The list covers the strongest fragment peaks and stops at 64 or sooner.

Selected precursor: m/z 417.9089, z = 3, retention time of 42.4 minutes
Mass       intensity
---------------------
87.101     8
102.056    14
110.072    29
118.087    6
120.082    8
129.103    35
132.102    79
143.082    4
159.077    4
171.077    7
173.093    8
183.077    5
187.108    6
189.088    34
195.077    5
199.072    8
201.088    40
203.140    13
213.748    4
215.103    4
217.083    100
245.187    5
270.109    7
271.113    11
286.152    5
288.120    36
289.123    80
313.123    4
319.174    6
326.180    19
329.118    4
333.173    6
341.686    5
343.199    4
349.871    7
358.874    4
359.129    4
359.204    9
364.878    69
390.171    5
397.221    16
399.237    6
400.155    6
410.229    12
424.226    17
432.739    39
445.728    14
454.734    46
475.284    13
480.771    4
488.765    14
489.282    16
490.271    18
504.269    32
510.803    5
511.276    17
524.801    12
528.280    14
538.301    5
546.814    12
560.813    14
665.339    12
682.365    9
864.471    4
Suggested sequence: RELEHKDVLL - very high
Mods: none; Theoretical neutral mass: 1250.6983 Da; Precursor mass error: +5.3 ppm; Share of listed intensity explained: 28%; Backbone bonds with an ion: 8 of 9; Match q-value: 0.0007; Taxon: Homo sapiens; Measured neutral mass: 1250.705 Da; Residues whose order the peaks leave open: R1-E2
Ions assigned: 102.056: Imm-E | 110.072: Imm-H | 132.102: y1 | 245.187: y2 | 286.152: b2 | 333.173: b5²⁺ | 343.199: internal KDV | 397.221: b6²⁺ | 399.237: b3 | 445.728: b7-H2O²⁺ | 454.734: b7²⁺ | 504.269: b8²⁺ | 528.280: b4 | 560.813: b9²⁺ | 665.339: b5

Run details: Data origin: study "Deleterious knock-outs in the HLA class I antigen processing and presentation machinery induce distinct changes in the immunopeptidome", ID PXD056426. The biological source of the sample is Homo sapiens. The sample: strain: HAP1; material: cultured cells; extract: HLA class I immunopeptides (W6/32 immunoprecipitation). The experiment did not involve protease digestion of the sample. The mass spectrometer used was Q Exactive HF, with HCD as the fragmentation method.